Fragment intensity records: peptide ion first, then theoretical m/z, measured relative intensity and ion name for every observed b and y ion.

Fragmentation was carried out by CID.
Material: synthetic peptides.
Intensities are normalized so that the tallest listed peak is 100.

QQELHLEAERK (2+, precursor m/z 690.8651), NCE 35
303.214 13 y2
375.201 6 b6^2+
386.167 3 b3
432.257 2 y3
475.241 2 b8^2+
498.285 14 y8^2+
499.251 5 b4
503.294 13 y4
539.762 4 b9^2+
562.807 22 y9^2+
617.812 100 b10^2+
632.336 31 y5
745.420 14 y6
749.394 13 b6
878.437 11 b7
882.479 29 y7
949.474 9 b8
995.563 7 y8
1124.606 6 y9
1234.617 9 b10
1252.664 3 y10

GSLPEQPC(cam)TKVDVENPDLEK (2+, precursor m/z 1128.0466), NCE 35
355.198 13 b4
389.239 14 y3
484.240 2 b5
504.266 5 y4
549.766 1 b10^2+
579.288 1 y10^2+
599.300 1 b11^2+
601.319 40 y5
612.299 8 b6
643.335 1 y11^2+
693.859 1 y12^2+
706.348 1 b13^2+
709.352 1 b7
715.362 36 y6
770.869 1 b14^2+
822.401 19 y14^2+
827.891 4 b15^2+
844.405 18 y7
869.382 6 b8
876.417 1 b16^2+
886.430 10 y15^2+
933.931 2 b17^2+
943.473 41 y8
950.951 1 y16^2+
970.430 3 b9
1054.994 5 b19^2+
1056.020 29 y18^2+
1058.500 37 y9
1098.525 5 b10
1099.536 5 y19^2+
1157.568 22 y10
1197.593 13 b11
1285.663 15 y11
1312.620 29 b12
1386.711 9 y12
1411.689 15 b13
1540.731 25 b14
1546.742 6 y13
1643.795 100 y14
1654.774 33 b15
1751.827 1 b16
1771.853 1 y15
1866.854 13 b17
1900.896 2 y16
1979.938 2 b18
1997.948 2 y17

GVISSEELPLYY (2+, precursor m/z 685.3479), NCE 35
270.181 3 b3
345.145 15 y2
357.213 2 b4
444.245 2 b5
458.229 1 y3
555.281 100 y4
573.288 6 b6
668.365 27 y5
702.330 17 b7
797.408 19 y6
815.415 81 b8
912.467 2 b9
926.451 5 y7
1013.483 4 y8
1025.551 27 b10
1100.515 10 y9
1188.615 37 b11
1213.599 1 y10

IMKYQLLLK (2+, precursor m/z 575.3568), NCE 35
245.132 6 b2
260.197 13 y2
307.715 1 y5^2+
373.227 10 b3
373.281 10 y3
389.220 1 b6^2+
389.247 1 y6^2+
445.762 1 b7^2+
453.295 100 y7^2+
486.365 8 y4
502.304 1 b8^2+
518.815 58 y8^2+
536.290 10 b4
614.424 14 y5
664.349 3 b5
777.433 82 b6
777.487 82 y6
890.517 11 b7
905.582 57 y7
1003.601 12 b8
1036.622 6 y8

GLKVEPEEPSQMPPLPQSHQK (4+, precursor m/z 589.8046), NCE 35
171.113 1 b2
242.129 1 y6^3+
250.135 1 y4^2+
264.163 1 b5^2+
275.171 1 y2
279.824 1 y7^3+
299.208 1 b3
312.175 1 y8^3+
314.164 1 y5^2+
344.526 1 y9^3+
362.690 4 y6^2+
377.211 2 b7^2+
388.206 2 y10^3+
398.276 1 b4
412.230 1 y3
419.233 1 y7^2+
441.732 28 b8^2+
490.258 3 b9^2+
492.254 100 y13^3+
499.262 1 y4
516.285 12 y9^2+
527.319 11 b5
533.774 3 b10^2+
535.268 12 y14^3+
578.282 5 y15^3+
581.805 10 y10^2+
597.804 1 b11^2+
610.633 12 y16^3+
624.372 1 b6
627.321 1 y5
645.835 5 y11^2+
663.324 7 b12^2+
686.670 1 y18^3+
689.351 3 y12^2+
694.682 5 b19^3+
711.850 3 b13^2+
724.374 2 y6
729.369 12 y19^3+
737.369 1 b20^3+
737.877 50 y13^2+
753.414 8 b7
760.377 1 b14^2+
767.063 1 y20^3+
802.398 5 y14^2+
816.919 1 b15^2+
837.458 1 y7
865.445 1 b16^2+
866.920 1 y15^2+
882.457 35 b8
915.446 1 y16^2+
934.510 1 y8
979.509 1 b9
1031.563 1 y9
1066.542 1 b10
1093.549 1 y19^2+
1325.641 1 b12

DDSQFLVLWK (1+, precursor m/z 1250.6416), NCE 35
446.152 28 b4
446.276 28 y3
545.345 31 y4
593.220 11 b5
658.429 20 y5
706.304 32 b6
805.373 85 b7
805.497 85 y6
918.457 66 b8
933.556 8 y7
1020.588 100 y8
1104.536 67 b9
1135.615 37 y9

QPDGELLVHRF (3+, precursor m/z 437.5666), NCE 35
166.086 1 y1
226.119 1 b2
230.127 10 y3^2+
279.661 22 y4^2+
322.187 6 y2
336.203 21 y5^2+
341.146 1 b3
392.745 100 y6^2+
398.167 1 b4
457.266 8 y7^2+
459.246 35 y3
485.777 25 y8^2+
495.256 1 b9^2+
527.210 1 b5
543.291 62 y9^2+
558.315 29 y4
573.307 3 b10^2+
591.817 1 y10^2+
640.294 1 b6
671.399 4 y5
753.378 1 b7
784.483 1 y6
852.446 1 b8
970.547 1 y8
989.505 1 b9

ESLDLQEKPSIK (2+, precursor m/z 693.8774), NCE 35
217.082 1 b2
260.197 5 y2
330.166 2 b3
347.229 6 y3
351.213 1 y6^2+
415.243 2 y7^2+
444.282 100 y4
445.193 30 b4
471.785 51 y8^2+
472.240 51 b8^2+
520.767 3 b9^2+
558.277 8 b5
564.283 1 b10^2+
572.377 69 y5
585.840 38 y10^2+
620.825 4 b11^2+
701.419 39 y6
815.378 23 b7
829.478 54 y7
942.562 46 y8
943.473 36 b8
1040.526 6 b9
1057.589 28 y9
1127.558 2 b10
1170.673 4 y10
1240.642 16 b11
1257.705 1 y11

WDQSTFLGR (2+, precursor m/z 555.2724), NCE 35
175.119 3 y1
232.140 53 y2
297.174 1 y5^2+
302.114 32 b2
345.224 44 y3
404.719 11 y7^2+
430.172 25 b3
462.233 1 y8^2+
492.293 59 y4
517.204 11 b4
593.341 43 y5
618.252 9 b5
680.373 93 y6
765.320 6 b6
808.431 100 y7
878.404 10 b7
923.458 27 y8
935.426 2 b8

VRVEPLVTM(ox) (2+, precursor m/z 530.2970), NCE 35
166.053 8 y1
256.177 1 b2
267.101 65 y2
347.716 1 b6^2+
355.245 1 b3
366.169 11 y3
397.250 1 b7^2+
447.774 3 b8^2+
479.253 1 y4
480.763 1 y8^2+
484.288 23 b4
576.306 20 y5
581.341 1 b5
694.425 16 b6
705.349 1 y6
793.493 100 b7
804.417 1 y7
894.541 23 b8
960.518 1 y8

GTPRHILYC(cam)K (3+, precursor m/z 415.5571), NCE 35
147.113 1 y1
154.075 1 y2^2+
159.076 4 b2
275.148 2 b5^2+
292.149 1 y4^2+
307.143 1 y2
331.690 10 b6^2+
348.691 7 y5^2+
388.232 7 b7^2+
412.230 1 b4
417.221 1 y6^2+
470.207 13 y3
495.271 1 y7^2+
543.797 100 y8^2+
549.289 12 b5
583.291 16 y4
594.321 1 y9^2+
662.373 1 b6
696.375 2 y5
775.457 1 b7
833.434 1 y6
938.521 1 b8

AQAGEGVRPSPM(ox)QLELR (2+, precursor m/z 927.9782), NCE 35
271.140 2 b3
288.203 30 y2
328.162 1 b4
385.201 1 b8^2+
417.246 3 y3
457.204 2 b5
495.258 1 y8^2+
514.226 1 b6
530.330 5 y4
543.784 1 y9^2+
599.288 1 b12^2+
613.294 6 b7
658.388 5 y5
663.317 1 b13^2+
671.369 3 y11^2+
699.880 100 y12^2+
719.859 3 b14^2+
764.401 6 y13^2+
769.395 41 b8
784.380 4 b15^2+
805.424 2 y6
828.430 8 y15^2+
840.922 5 b16^2+
866.448 10 b9
892.460 10 y16^2+
902.476 10 y7
953.480 8 b10
989.508 2 y8
1050.533 2 b11
1086.561 32 y9
1197.568 2 b12
1242.662 1 y10
1325.627 4 b13
1341.731 1 y11
1398.752 1 y12
1438.711 4 b14
1567.753 36 b15
1655.853 1 y15
1680.837 13 b16